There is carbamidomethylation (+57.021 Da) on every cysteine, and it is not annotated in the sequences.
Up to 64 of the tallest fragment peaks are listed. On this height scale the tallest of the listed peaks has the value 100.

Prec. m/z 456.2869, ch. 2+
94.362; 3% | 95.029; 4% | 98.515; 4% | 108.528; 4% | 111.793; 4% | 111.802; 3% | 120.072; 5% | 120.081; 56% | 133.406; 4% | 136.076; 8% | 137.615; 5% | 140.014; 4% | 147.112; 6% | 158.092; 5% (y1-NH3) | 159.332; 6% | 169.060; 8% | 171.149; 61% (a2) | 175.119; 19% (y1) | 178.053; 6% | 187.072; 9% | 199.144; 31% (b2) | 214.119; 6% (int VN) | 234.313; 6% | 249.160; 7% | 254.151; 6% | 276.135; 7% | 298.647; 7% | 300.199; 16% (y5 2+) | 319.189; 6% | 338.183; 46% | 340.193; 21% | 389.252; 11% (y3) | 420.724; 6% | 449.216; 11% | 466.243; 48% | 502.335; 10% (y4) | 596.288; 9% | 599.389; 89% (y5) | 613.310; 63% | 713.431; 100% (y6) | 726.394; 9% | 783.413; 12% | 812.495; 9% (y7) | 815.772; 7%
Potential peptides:
  VVNPLLTR (high, 99%)
Mods: none
Calculated monoisotopic mass: 910.5600 Da
Matched intensity: 46%
Cleavages seen: 6 of 7
Observed mass: 910.559 Da
Residues whose order the peaks leave open: L6-T7

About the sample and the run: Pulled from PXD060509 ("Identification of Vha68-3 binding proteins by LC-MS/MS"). The biological source of the sample is Drosophila melanogaster. Sample conditions: strain: S2 cell line; material: cells; extract: anti-HA immunoprecipitate, in-gel digest. Proteolytic enzyme: trypsin. Mass spectrometer used: Orbitrap Fusion Lumos. Multiply charged fragments may be listed at their singly charged m/z, since the data were charge-deconvoluted.